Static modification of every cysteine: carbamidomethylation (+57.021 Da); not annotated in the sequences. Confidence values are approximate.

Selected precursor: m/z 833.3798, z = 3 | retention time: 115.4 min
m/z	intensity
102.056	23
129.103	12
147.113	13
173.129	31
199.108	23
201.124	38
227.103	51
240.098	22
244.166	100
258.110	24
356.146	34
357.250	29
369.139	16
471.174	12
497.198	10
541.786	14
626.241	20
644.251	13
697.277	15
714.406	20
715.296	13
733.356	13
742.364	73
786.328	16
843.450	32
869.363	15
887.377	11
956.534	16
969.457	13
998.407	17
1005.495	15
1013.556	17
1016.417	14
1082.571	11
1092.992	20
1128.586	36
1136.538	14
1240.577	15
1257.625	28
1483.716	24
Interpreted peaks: 147.113 -> y1 | 244.166 -> y2 | 357.250 -> y3 | 714.406 -> y6 | 843.450 -> y7 | 956.534 -> y8 | 1013.556 -> y9 | 258.110 -> b2 | 644.251 -> b5 | 715.296 -> b6 | 786.328 -> b7 | 887.377 -> b8 | 1016.417 -> b9 | 129.103 -> y1-18 | 733.356 -> y13-17^2 | 240.098 -> b2-18 | 369.139 -> b3-18 | 497.198 -> b4-18 | 626.241 -> b5-18 | 697.277 -> b6-18 | 869.363 -> b8-18 | 998.407 -> b9-18 | 102.056 -> a1 | 199.108 -> EP-28 internal | 227.103 -> EP internal | 356.146 -> EPE internal
Suggested sequence: EQEQEAATEPEENGLEEEVLPK
Estimated probability: 0.90
Modified residues: none | Chemical formula: C104H164N26O45 | Precursor mass error: -6.7 ppm | Matched intensity: 63% | Backbone bonds with an ion: 13 of 21 | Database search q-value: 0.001

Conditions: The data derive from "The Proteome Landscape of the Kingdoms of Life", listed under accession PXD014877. Sample details: organism: Gallus gallus; fraction: high-pH fraction 7. Proteolysis: trypsin. Measured on Q Exactive (HCD).